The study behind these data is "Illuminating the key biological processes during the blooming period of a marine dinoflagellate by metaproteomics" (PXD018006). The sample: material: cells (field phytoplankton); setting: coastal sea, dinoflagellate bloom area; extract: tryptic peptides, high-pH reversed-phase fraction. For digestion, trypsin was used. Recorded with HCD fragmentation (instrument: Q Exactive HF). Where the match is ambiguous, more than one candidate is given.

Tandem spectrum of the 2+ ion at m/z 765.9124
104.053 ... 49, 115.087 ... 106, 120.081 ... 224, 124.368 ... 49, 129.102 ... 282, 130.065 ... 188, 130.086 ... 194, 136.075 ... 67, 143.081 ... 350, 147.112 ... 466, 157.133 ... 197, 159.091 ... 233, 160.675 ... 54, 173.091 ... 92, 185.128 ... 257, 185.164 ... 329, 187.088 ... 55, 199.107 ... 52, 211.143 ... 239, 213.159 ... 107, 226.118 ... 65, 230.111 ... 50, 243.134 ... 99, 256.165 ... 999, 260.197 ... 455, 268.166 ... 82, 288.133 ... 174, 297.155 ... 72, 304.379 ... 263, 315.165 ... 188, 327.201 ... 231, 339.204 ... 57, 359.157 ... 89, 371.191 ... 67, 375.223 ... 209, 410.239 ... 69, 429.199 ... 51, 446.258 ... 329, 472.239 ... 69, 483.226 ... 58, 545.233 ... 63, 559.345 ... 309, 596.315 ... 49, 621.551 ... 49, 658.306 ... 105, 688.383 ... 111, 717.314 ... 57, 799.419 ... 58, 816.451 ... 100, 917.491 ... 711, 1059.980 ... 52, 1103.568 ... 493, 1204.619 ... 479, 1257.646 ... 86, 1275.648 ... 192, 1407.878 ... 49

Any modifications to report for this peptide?
No, there is none to report.

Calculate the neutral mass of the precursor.
Computed: 1529.810 Da. Method: (m/z − 1.00728) × 2.

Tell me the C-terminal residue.
Lysine, written K.

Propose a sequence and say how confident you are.
AAIATWTQEIADLK
Posterior probability: 0.99

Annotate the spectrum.
115.09 (a2), 129.10 (y1-H2O), 130.09 (y1-NH3), 143.08 (b2), 147.11 (y1), 157.13 (internal AI-CO), 159.09 (imm. W), 173.09 (internal AT), 185.13 (internal AI), 230.11 (internal TQ), 243.13 (internal EI), 256.17 (b3), 260.20 (y2), 288.13 (internal TW), 327.20 (b4), 359.16 (internal TQE), 371.19 (internal QEI), 375.22 (y3), 410.24 (b5-H2O), 429.20 (internal EIAD), 446.26 (y4), 472.24 (internal TQEI), 545.23 (internal WTQE), 559.35 (y5), 596.32 (b6-H2O), 688.38 (y6), 799.42 (y7-NH3), 816.45 (y7), 917.49 (y8), 1103.57 (y9), 1204.62 (y10), 1257.65 (y11-H2O), 1275.65 (y11)

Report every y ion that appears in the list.
y1, y2, y3, y4, y5, y6, y7, y8, y9, y10 and y11.